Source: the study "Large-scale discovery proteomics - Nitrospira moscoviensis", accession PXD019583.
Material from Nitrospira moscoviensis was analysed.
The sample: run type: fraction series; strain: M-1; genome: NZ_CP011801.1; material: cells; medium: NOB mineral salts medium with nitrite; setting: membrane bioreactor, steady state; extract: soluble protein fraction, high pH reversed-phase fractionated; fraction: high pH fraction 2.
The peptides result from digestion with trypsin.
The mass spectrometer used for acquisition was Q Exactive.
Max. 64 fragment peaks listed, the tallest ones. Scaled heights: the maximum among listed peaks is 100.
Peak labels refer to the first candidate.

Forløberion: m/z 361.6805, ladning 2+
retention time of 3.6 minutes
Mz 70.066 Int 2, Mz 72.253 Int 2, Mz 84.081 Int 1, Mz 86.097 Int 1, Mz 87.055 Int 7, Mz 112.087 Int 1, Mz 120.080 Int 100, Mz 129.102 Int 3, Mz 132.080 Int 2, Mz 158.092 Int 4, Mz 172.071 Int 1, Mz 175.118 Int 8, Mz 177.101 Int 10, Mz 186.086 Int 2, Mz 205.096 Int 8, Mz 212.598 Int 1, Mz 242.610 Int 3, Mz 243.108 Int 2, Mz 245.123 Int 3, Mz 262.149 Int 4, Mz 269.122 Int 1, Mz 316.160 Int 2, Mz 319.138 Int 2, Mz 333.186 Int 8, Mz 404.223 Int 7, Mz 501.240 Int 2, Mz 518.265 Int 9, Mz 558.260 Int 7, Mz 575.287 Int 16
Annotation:
87.055	Imm-N
112.087	Imm-R-NH3
120.080	Imm-F
158.092	y1-NH3
172.071	int GN
175.118	y1
177.101	a2
186.086	int NA
205.096	b2
243.108	int GNA
245.123	y2-NH3
262.149	y2
316.160	y3-NH3
319.138	b3
333.186	y3
404.223	y4
501.240	y5-NH3
518.265	y5
558.260	y6-NH3
575.287	y6
Ranked matches:
* FGNAASR - confident, 99%
Mods: none
Cleavages seen: 6 of 6
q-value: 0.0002
Source protein: Cysteine desulfurase IscS (iscS, A0A0K2GIC1)
Residues: 31-37
Species: Nitrospira moscoviensis
Stretches of unproven order: none